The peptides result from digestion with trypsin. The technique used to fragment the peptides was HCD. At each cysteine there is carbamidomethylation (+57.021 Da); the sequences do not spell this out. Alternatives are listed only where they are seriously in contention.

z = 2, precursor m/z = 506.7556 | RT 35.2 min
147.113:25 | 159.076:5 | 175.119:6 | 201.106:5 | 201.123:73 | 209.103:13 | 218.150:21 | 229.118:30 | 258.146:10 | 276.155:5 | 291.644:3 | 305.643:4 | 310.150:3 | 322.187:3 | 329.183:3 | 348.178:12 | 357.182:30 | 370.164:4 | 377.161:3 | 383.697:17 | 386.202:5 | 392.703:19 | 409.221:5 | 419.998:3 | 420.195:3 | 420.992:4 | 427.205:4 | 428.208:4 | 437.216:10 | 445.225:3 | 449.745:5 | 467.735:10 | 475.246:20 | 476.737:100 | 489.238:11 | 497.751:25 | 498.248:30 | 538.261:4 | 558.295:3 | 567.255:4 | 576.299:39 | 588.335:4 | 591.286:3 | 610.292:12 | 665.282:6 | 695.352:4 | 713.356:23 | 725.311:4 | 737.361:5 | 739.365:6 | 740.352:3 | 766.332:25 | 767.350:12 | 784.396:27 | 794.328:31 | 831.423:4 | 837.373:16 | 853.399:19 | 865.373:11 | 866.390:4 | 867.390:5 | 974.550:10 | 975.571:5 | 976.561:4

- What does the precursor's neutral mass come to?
  Mass (neutral) 1011.497 Da, computed as (m/z − 1.00728) × 2.

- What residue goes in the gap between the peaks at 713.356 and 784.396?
  For a gap of 71.040, the match is alanine (A), with residue mass 71.037.

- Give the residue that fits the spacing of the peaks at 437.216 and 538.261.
  A residue mass of 101.048, that of threonine (T), matches the observed gap of 101.045.

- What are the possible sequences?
  1. DLAHTAQEK, probability 99%

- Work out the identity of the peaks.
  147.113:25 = y(1) | 159.076:5 = unknown | 175.119:6 = unknown | 201.106:5 = unknown | 201.123:73 = a(2) | 209.103:13 = int. AH | 218.150:21 = unknown | 229.118:30 = b(2) | 258.146:10 = y(2)-H2O | 276.155:5 = y(2) | 291.644:3 = unknown | 305.643:4 = unknown | 310.150:3 = int. AHT | 322.187:3 = int. LAH | 329.183:3 = unknown | 348.178:12 = y(6)-H2O++ | 357.182:30 = y(6)++ | 370.164:4 = unknown | 377.161:3 = unknown | 383.697:17 = y(7)-H2O++ | 386.202:5 = y(3)-H2O | 392.703:19 = y(7)++ | 409.221:5 = a(4) | 419.998:3 = unknown | 420.195:3 = unknown | 420.992:4 = unknown | 427.205:4 = unknown | 428.208:4 = unknown | 437.216:10 = b(4) | 445.225:3 = unknown | 449.745:5 = unknown | 467.735:10 = unknown | 475.246:20 = y(4) | 476.737:100 = unknown | 489.238:11 = unknown | 497.751:25 = precursor-H2O++ | 498.248:30 = precursor-NH3++ | 538.261:4 = b(5) | 558.295:3 = y(5)-H2O | 567.255:4 = unknown | 576.299:39 = y(5) | 588.335:4 = unknown | 591.286:3 = b(6)-H2O | 610.292:12 = unknown | 665.282:6 = unknown | 695.352:4 = y(6)-H2O | 713.356:23 = y(6) | 725.311:4 = unknown | 737.361:5 = b(7) | 739.365:6 = unknown | 740.352:3 = unknown | 766.332:25 = unknown | 767.350:12 = unknown | 784.396:27 = y(7) | 794.328:31 = unknown | 831.423:4 = unknown | 837.373:16 = unknown | 853.399:19 = unknown | 865.373:11 = unknown | 866.390:4 = b(8) | 867.390:5 = b(8) isotope | 974.550:10 = unknown | 975.571:5 = unknown | 976.561:4 = unknown

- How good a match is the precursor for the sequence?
  Since the calculated m/z is 506.7565, the error works out to -1.9 ppm.